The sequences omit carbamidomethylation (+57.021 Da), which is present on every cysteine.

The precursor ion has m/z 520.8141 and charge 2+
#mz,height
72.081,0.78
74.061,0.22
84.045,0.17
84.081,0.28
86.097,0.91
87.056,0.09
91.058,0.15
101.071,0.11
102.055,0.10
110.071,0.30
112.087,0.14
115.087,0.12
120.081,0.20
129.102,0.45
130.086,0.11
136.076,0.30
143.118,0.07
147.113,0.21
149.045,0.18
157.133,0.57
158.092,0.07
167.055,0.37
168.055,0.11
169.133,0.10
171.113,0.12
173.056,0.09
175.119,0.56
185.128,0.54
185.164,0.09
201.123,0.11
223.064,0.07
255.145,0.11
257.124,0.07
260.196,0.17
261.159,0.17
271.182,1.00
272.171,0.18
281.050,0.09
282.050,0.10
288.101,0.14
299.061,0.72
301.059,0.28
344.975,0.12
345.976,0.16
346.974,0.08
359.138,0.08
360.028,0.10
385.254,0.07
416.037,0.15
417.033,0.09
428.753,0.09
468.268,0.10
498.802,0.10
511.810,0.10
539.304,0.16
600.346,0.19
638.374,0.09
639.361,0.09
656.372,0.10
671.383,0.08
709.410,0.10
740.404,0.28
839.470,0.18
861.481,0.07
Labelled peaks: 72.081 immonium V | 74.061 immonium T | 86.097 immonium L/I | 112.087 immonium R-NH3 | 157.133 a2 | 158.092 y1-NH3 | 175.119 y1 | 185.128 b2 | 201.123 int. VT | 255.145 y2-NH3 | 271.182 y4²⁺ | 272.171 y2 | 385.254 y3 | 428.753 y7²⁺ | 511.810 prec-H2O²⁺ | 639.361 y5-NH3 | 656.372 b6 | 740.404 y6-NH3 | 839.470 y7-NH3
Candidates, best first: {"ALVTDRIPR": "99%"}
Modified residues: none | Formula: C45H81N15O13 | Calculated monoisotopic mass: 1039.6138 Da | Precursor error: -0.2 ppm | Explained intensity: 46% | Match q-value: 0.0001

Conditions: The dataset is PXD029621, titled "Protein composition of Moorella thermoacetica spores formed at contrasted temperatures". The sample derives from Moorella thermoacetica ATCC 39073. Cleavage enzyme: trypsin. Recorded with HCD fragmentation (instrument: Exactive Plus).